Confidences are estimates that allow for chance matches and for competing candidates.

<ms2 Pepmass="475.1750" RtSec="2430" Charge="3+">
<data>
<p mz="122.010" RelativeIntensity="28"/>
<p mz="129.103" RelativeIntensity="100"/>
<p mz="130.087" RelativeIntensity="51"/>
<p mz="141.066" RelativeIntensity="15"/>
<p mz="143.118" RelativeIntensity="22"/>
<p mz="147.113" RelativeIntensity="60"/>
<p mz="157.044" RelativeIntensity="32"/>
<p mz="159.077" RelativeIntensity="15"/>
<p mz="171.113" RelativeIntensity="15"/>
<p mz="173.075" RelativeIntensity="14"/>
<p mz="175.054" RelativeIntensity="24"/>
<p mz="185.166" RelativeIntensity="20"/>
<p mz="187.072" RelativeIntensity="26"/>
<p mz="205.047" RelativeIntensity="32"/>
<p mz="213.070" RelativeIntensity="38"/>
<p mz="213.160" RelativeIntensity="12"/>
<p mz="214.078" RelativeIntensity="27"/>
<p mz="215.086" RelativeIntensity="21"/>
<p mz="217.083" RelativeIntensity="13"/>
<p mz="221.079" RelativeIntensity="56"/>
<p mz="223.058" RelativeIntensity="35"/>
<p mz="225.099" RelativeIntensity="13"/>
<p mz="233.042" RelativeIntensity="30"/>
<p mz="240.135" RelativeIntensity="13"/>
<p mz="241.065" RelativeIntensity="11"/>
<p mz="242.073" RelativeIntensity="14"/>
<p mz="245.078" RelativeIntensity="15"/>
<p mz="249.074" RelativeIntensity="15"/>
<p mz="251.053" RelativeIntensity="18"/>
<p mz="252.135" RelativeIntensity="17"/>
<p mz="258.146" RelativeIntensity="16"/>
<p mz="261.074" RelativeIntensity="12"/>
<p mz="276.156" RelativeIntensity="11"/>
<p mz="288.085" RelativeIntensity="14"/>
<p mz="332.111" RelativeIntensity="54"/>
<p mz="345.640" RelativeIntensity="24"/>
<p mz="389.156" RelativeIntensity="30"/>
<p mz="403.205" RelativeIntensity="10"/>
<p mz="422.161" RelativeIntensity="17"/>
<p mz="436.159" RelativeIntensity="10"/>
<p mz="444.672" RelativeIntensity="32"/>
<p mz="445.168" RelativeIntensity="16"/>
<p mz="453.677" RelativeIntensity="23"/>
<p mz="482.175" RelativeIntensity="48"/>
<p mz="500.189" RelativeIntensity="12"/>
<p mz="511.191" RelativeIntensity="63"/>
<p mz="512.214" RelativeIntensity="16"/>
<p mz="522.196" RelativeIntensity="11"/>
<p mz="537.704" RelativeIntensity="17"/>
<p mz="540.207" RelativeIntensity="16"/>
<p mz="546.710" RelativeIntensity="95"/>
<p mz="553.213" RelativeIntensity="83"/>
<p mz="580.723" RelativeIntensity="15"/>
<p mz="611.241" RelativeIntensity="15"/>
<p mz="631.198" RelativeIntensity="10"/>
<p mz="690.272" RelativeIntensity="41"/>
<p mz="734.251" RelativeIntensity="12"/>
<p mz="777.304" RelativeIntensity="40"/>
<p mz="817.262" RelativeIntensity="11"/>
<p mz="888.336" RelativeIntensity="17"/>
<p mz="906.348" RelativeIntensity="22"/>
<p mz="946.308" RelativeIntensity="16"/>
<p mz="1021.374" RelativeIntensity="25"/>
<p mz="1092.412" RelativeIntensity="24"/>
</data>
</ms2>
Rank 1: T(-h2o)C(mmts)VADESHAGC(mmts)EK, 0.80
Precursor neutral mass: 1422.503 Da
Matched peaks: 147.11: y1 +K, 276.16: y2 +E, 482.18: y4 +GC(mmts), 553.21: y5 +A, 690.27: y6 +H, 345.64: y6(2+), 777.30: y7 +S, 389.16: y7(2+), 906.35: y8 +E, 453.68: y8(2+), 1021.37: y9 +D, 511.19: y9(2+), 1092.41: y10 +A, 546.71: y10(2+), 233.04: b2 +T(-h2o)C(mmts), 332.11: b3 +V, 734.25: b7, 436.16: b8(2+) +H, 500.19: b10(2+) +AG, 129.10: y1-H2O, 130.09: y1-NH3, 258.15: y2-H2O, 888.34: y8-H2O, 444.67: y8-H2O(2+), 445.17: y8-NH3(2+), 537.70: y10-H2O(2+), 205.05: a2, 143.12: internal VA-CO, 159.08: internal AD-CO, 171.11: internal VA, 187.07: internal AD, 217.08: internal ES, 221.08: internal C(mmts)V-CO, 225.10: internal SH, 245.08: internal DE, 249.07: internal C(mmts)V

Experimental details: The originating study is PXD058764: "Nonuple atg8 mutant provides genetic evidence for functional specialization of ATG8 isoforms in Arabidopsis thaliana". Sample species: Arabidopsis thaliana. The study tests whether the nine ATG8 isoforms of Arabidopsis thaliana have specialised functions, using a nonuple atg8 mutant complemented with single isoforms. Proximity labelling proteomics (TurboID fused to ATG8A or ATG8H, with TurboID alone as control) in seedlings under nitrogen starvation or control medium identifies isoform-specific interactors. Sample details: strain: Col-0; material: seedlings, 7-day-old; extract: streptavidin pull-down of biotinylated proteins, on-bead trypsin digest. The digesting enzyme was trypsin. Precursors were fragmented using HCD; instrument: Orbitrap Exploris 480.